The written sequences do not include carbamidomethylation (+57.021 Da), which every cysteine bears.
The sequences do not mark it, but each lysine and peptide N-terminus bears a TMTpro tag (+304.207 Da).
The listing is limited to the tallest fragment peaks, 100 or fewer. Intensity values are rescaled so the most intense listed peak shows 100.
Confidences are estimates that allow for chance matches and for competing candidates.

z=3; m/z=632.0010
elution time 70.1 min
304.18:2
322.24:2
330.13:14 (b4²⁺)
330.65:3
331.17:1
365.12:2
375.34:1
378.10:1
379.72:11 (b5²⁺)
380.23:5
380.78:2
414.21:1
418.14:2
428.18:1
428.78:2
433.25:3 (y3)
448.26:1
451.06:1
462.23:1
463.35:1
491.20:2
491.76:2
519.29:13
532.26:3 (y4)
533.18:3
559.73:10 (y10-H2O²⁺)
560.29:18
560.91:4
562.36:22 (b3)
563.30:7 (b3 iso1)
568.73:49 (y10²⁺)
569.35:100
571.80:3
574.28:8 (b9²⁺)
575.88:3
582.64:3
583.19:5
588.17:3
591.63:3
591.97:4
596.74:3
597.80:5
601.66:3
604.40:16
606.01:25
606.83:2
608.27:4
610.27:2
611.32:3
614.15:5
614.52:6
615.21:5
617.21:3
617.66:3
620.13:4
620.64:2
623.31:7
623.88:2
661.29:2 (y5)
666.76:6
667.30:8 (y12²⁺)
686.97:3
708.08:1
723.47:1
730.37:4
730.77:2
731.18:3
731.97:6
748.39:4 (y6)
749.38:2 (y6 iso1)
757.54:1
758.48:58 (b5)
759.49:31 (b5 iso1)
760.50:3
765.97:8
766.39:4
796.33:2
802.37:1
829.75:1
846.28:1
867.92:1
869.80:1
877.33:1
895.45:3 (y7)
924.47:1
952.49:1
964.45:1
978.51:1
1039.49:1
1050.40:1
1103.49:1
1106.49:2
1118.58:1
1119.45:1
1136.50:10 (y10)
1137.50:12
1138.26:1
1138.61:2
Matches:
- ASVPVPSGFSEVEER (confidence 0.99)
Mods: only the fixed ones; Chemical formula: C77[13C]7H133N19[15N]2O28; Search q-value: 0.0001; Protein's organism: Streptomyces formicae; Stretches of unproven order: A1-V3, P6-G8, E13-R15

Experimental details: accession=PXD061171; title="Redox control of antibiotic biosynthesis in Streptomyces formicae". The sample comes from Streptomyces formicae. Recorded for this sample: material: whole-cell biomass; medium: SFM agar; time: 5 days growth. Proteins were cut into peptides with trypsin. Run on Orbitrap Eclipse, fragmented with CID. Fragment masses are of low resolution, good to about 0.5 m/z.